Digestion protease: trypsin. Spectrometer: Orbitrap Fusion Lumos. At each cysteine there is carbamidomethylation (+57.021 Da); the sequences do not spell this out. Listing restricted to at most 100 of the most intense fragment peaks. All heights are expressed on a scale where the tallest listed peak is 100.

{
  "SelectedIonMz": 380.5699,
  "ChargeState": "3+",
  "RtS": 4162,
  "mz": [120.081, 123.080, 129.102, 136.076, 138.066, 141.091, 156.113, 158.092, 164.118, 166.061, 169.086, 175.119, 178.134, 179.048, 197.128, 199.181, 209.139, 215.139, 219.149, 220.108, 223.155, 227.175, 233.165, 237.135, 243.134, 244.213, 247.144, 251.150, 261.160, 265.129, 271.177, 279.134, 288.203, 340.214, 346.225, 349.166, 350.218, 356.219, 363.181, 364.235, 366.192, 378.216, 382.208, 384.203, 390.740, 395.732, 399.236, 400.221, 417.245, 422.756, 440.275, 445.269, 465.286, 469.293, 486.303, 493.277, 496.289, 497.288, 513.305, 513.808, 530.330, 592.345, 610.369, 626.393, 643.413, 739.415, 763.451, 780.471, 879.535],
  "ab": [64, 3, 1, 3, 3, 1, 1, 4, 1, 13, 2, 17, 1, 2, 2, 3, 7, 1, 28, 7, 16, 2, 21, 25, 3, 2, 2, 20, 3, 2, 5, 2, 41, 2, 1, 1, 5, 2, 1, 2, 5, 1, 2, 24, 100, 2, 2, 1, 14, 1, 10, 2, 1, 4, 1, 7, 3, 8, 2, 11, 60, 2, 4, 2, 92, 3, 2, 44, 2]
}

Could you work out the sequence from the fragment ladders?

The neutral mass calculated from the precursor m/z 380.5699 and charge 3+ is 1138.688 Da.

y ladder from the C-terminus, baseline water + proton = 19.018:
y1 175.119: +156.101 = R
y2 288.203: +113.084 = L/I
y3 417.245: +129.042 = E
y4 530.330: +113.085 = L/I
y5 643.413: +113.083 = L/I
y6 780.471: +137.058 = H
y7 879.535: +99.064 = V
Step from the last y ion to MH+: 260.16 = a gap that fits F + L/I (order open)

b ions read from the N-terminal end; the starting point is a proton (1.007):
b2 261.160: +260.153 = a gap that fits F + L/I (order open)
b4 497.288: +236.128 = a gap that fits H + V (order open)
b5 610.369: +113.081 = L/I

Combined: <gap 260.153>VHLLELR. These steps give only the mass of each gap. L is written for L/I.

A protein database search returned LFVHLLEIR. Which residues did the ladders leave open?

The gap of 260.153 is LF, calculated 260.152.
The peptide's calculated mass is 1138.686 Da.

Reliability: confident, 99%
Interpreted peaks:
390.740: y6(2+)
643.413: y5
120.081: imm F
530.330: y4
780.471: y6
288.203: y2
219.149: int. FV-CO
237.135: int. VH
384.203: int. FVH
233.165: a2
251.150: int. HL
175.119: y1
223.155: int. HL-CO
417.245: y3
513.808: y8(2+)
440.275: y7(2+)
497.288: b4
209.139: int. VH-CO
493.277: int. HLLE
271.177: y2-NH3
350.218: int. VHL
158.092: y1-NH3
469.293: a4
610.369: b5
199.181: int. LL-CO
261.160: b2
243.134: int. LE
763.451: y6-NH3
227.175: int. LL
399.236: y3-H2O
247.144: int. FV
626.393: y5-NH3
356.219: int. LLE
364.235: int. HLL
879.535: y7
513.305: y4-NH3
400.221: y3-NH3
215.139: int. LE-CO